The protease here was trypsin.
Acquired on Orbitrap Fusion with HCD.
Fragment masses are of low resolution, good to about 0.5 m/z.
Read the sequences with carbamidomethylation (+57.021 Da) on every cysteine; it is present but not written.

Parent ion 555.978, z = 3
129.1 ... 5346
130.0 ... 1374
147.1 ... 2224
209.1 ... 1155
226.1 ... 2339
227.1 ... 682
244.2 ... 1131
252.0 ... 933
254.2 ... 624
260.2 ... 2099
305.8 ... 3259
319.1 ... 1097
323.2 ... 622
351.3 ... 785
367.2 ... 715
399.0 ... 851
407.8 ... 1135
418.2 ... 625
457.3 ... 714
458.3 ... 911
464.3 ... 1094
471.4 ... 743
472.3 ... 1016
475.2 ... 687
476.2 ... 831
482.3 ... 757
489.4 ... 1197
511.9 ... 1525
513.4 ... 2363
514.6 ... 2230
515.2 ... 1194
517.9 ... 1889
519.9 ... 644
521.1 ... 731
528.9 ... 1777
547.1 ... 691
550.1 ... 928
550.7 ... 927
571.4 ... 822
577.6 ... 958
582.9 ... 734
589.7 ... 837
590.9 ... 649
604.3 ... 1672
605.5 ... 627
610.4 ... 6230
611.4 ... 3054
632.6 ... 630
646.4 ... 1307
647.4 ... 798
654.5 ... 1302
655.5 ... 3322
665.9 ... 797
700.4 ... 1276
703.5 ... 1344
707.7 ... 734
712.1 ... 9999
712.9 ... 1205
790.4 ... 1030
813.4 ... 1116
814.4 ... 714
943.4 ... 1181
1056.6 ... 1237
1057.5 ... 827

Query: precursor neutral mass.
First m/z − 1.00728, then × 3: 1664.912 Da.

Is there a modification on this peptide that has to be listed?
None.

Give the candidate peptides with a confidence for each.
{"DKLERGDELPPGVLK": "99%"}

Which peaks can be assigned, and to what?
147.1 is y1 | 260.2 is y2 | 513.4 is y5 | 610.4 is y6 | 305.8 is y6^2+ | 655.5 is y12^2+ | 712.1 is y13^2+ | 517.9 is y14^3+ | 244.2 is b2 | 814.4 is b7 | 407.8 is b7^2+ | 943.4 is b8 | 472.3 is b8^2+ | 1056.6 is b9 | 528.9 is b9^2+ | 577.6 is b10^2+ | 654.5 is b12^2+ | 129.1 is y1-H2O | 226.1 is b2-H2O | 519.9 is b9-H2O^2+ | 550.1 is p-H2O^3+ | 611.4 is y6 iso1 | 1057.5 is b9 iso1

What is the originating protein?
DNA-directed RNA polymerase subunit beta (rpoB, A0ABU5LLR7, Sphingomonas sanguinis), residues 1065 to 1079.

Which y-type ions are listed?
y1, y2, y5, y6, y12, y13 and y14.

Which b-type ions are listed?
b2, b7, b8, b9, b10 and b12.

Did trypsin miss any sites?
Yes; the enzyme missed 2, after K2 and R5.